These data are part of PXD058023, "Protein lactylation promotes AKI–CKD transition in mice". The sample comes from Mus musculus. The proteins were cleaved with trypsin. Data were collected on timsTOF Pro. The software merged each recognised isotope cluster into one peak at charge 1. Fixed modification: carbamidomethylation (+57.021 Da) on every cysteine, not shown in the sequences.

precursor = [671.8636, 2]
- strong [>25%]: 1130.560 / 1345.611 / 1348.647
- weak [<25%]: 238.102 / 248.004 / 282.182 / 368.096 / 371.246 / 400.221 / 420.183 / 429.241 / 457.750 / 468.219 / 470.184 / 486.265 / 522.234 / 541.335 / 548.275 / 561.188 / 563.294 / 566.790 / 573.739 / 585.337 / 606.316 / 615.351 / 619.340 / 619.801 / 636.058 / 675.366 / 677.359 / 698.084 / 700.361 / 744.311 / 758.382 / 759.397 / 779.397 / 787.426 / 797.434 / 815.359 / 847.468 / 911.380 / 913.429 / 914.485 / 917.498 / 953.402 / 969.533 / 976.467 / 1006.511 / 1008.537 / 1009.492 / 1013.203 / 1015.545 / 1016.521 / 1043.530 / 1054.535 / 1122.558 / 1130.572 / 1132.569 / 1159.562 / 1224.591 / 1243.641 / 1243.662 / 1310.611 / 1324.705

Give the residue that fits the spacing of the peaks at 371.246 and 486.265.
The gap amounts to 115.019; the matching residue is aspartate (D) at residue mass 115.027.

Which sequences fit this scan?
#1 VLSEK[hydroxyisobutyryl]DVDPVR, 90%

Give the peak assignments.
y3 371.246, y4 486.265, y5 585.337, y6 700.361, y7 914.485, y7++ 457.750, y8 1043.530, y9 1130.572, y10 1243.662, b4 429.241, b6 758.382, b3-H2O 282.182

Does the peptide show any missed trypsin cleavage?
No, none.

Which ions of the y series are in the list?
y3, y4, y5, y6, y7, y8, y9 and y10.

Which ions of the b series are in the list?
b4 and b6.